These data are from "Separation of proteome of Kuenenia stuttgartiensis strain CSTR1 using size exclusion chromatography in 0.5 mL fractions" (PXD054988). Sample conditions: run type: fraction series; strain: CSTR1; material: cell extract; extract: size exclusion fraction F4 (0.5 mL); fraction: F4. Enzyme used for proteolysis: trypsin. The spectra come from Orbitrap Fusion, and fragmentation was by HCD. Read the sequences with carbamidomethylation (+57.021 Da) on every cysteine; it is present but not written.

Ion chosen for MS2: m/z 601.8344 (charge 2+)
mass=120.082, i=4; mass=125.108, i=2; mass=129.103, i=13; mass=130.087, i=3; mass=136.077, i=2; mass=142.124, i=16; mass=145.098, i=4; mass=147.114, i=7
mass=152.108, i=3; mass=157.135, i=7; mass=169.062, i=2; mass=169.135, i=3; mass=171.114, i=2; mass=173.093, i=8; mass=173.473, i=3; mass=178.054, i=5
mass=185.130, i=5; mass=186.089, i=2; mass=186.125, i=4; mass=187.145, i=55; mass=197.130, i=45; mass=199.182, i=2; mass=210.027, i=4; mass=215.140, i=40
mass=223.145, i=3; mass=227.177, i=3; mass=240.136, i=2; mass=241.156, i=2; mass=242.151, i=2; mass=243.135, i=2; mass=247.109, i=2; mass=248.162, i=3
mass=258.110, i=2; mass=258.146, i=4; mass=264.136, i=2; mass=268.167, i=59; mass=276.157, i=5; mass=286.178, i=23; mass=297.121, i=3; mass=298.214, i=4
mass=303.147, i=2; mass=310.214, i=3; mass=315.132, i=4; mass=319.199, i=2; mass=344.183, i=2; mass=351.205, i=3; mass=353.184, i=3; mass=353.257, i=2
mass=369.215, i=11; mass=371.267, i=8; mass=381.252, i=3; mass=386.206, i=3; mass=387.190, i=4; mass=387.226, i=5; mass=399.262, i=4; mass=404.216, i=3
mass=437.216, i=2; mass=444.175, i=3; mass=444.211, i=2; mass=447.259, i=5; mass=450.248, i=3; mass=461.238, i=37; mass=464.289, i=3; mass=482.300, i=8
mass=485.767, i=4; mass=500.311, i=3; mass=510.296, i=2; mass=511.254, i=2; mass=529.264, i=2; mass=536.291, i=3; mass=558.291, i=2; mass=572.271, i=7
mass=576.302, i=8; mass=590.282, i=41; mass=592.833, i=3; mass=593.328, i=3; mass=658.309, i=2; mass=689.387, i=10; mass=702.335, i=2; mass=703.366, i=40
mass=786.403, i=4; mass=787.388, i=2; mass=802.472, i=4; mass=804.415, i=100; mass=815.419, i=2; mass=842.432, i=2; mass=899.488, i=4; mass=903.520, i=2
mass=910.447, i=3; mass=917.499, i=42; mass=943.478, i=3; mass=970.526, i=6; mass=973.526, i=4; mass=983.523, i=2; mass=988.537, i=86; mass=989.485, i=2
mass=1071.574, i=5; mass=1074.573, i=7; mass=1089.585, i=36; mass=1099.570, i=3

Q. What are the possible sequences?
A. {"ITALTIEGQEK": "99%"}

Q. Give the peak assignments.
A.
147.11 → y1
276.16 → y2
404.22 → y3
461.24 → y4
590.28 → y5
703.37 → y6
804.42 → y7
917.50 → y8
988.54 → y9
1089.59 → y10
215.14 → b2
286.18 → b3
399.26 → b4
500.31 → b5
129.10 → y1-H2O
130.09 → y1-NH3
258.15 → y2-H2O
386.21 → y3-H2O
387.19 → y3-NH3
444.21 → y4-NH3
572.27 → y5-H2O
786.40 → y7-H2O
787.39 → y7-NH3
899.49 → y8-H2O
450.25 → y8-H2O^2+
970.53 → y9-H2O
485.77 → y9-H2O^2+
1071.57 → y10-H2O
536.29 → y10-H2O^2+
197.13 → b2-H2O
268.17 → b3-H2O
381.25 → b4-H2O
482.30 → b5-H2O
187.15 → a2
371.27 → a4
592.83 → precursor-H2O^2+
593.33 → precursor-NH3^2+
145.10 → internal TA-CO
157.14 → internal AL-CO
173.09 → internal TA
185.13 → internal AL
186.09 → internal GQ
243.14 → internal IE
258.11 → internal QE
297.12 → internal EGQ-H2O
315.13 → internal EGQ
344.18 → internal TIE
387.23 → internal TALT
444.18 → internal EGQE